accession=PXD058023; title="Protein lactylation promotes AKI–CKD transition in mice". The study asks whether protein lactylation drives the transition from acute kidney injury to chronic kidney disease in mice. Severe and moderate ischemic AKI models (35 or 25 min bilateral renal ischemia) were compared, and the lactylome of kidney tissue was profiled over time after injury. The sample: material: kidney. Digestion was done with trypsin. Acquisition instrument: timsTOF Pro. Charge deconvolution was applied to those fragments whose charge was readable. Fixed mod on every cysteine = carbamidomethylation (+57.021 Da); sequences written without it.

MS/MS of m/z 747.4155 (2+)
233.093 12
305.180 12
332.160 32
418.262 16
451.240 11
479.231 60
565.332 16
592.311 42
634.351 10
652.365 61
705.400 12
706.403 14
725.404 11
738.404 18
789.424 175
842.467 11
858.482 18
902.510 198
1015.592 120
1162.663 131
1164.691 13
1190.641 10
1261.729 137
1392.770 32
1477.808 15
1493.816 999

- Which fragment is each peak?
  y3+ 305.18
y4+ 418.26
y5+ 565.33
y6+ 652.37
y7+ 789.42
y8+ 902.51
y9+ 1015.59
y10+ 1162.66
y11+ 1261.73
y12+ 1392.77
b2+ 233.09
b3+ 332.16
b4+ 479.23
b5+ 592.31
b6+ 705.40
b7+ 842.47
y6-H2O+ 634.35
p-H2O++ 738.40
p+ 1493.82

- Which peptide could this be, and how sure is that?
  #1 TMVFIIHSFLSAK (0.99)